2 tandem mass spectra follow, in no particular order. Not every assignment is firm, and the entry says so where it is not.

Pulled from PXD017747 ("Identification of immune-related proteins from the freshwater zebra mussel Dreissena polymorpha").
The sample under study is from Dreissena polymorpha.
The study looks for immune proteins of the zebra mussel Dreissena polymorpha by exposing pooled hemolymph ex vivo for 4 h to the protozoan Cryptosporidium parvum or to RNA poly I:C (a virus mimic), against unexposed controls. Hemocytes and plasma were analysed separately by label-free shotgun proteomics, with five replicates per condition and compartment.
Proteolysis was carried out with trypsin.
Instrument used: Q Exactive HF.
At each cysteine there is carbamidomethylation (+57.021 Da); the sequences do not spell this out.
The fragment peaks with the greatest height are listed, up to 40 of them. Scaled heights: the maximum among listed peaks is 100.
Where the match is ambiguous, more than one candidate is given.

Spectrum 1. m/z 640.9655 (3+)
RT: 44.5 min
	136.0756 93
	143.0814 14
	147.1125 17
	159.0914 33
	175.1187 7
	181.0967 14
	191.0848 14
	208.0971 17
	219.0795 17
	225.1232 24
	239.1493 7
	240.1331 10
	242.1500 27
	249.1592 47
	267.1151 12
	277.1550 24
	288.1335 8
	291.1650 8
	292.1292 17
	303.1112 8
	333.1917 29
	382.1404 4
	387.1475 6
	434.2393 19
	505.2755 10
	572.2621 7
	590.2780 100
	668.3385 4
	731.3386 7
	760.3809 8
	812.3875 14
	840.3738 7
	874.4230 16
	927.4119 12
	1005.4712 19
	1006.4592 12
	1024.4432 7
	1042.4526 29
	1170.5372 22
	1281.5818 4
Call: LQSMYQKDDGSYATWK
Confidence: 0.75
Precursor neutral mass: 1919.875 Da
Peaks accounted for:
136.0756	Imm-Y
159.0914	Imm-W
333.1917	y2
1042.4526	y9
242.1500	b2
225.1232	b2-NH3
1170.5372	y10
434.2393	y3
292.1292	int YQ
147.1125	y1
219.0795	int SM
812.3875	y7
191.0848	int SM-CO
927.4119	y8
505.2755	y4
288.1335	int TW
840.3738	y14++
1024.4432	y9-H2O
731.3386	y12++
668.3385	y5
1281.5818	y11-NH3
382.1404	int SMY

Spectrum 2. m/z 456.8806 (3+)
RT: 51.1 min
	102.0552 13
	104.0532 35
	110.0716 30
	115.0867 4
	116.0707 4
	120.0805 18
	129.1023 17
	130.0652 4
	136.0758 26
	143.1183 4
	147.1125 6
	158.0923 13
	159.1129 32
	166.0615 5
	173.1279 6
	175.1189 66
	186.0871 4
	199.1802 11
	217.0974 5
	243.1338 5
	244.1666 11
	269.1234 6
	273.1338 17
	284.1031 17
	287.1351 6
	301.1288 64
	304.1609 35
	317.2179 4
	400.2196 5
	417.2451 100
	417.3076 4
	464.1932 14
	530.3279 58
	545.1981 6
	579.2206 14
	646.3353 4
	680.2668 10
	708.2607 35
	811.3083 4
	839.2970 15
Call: YHYDEMLLER
Confidence: 0.75
Precursor neutral mass: 1367.620 Da
Peaks accounted for:
417.2451	y3
175.1189	y1
301.1288	b2
530.3279	y4
104.0532	Imm-M
304.1609	y2
708.2607	b5
110.0716	Imm-H
136.0758	Imm-Y
273.1338	a2
839.2970	b6
464.1932	b3
579.2206	b4
102.0552	Imm-E
158.0923	y1-NH3
680.2668	a5
287.1351	y2-NH3
545.1981	int HYDE
400.2196	y3-NH3
243.1338	int LE
811.3083	a6